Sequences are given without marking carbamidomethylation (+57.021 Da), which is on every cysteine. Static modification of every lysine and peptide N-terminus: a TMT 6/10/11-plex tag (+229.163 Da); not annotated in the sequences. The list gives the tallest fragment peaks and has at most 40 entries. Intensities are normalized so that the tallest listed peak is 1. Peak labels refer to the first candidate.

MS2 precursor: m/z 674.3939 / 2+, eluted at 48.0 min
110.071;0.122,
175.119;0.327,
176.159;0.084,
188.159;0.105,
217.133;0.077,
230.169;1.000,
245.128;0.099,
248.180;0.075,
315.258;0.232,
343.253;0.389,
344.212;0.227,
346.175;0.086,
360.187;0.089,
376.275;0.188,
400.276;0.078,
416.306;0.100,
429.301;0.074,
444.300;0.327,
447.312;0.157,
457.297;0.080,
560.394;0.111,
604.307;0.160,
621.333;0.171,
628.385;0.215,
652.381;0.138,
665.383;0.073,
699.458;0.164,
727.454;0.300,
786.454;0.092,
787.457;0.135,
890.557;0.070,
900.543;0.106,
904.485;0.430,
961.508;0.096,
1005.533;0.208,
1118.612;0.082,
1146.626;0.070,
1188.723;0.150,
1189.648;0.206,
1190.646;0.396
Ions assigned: y1 +R at 175.119 | y5 at 621.333 | y8 +PSV at 904.485 | y9 +T at 1005.533 | b1 +L at 343.253 | b2 +T at 444.300 | b4 +PS at 628.385 | b5 +V at 727.454 | y3-NH3 at 360.187 | y5-NH3 at 604.307 | a1 at 315.258 | a2 at 416.306 | a5 at 699.458 | precursor-H2O++ at 665.383 | int. PF-CO at 217.133 | int. PF at 245.128 | int. PFT at 346.175 | whole tag at 230.169
Best hit: LTPSVPFTTR (0.99)
PTMs: only the fixed ones
Error: -2.1 ppm
Share of listed intensity explained: 61%
Cleavages seen: 5 of 9
Protein match: 1,25-dihydroxyvitamin D(3) 24-hydroxylase, mitochondrial (CYP24A1, Q07973)
Location: 387-396
Taxon: Homo sapiens
Precursor neutral mass: 1346.773 Da
Residues whose order the peaks leave open: P3-S4, P6-T9

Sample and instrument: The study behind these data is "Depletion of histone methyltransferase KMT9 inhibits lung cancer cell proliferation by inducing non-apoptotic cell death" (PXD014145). The sample derives from Homo sapiens. Sample conditions: strain: A549; material: cells; time: 3 days after transfection; medium: DMEM with 10% fetal calf serum; mixed conditions: siControl and siKMT9alpha knock-down, 4 replicates each. Protease: trypsin. Run on Q Exactive, fragmented with HCD.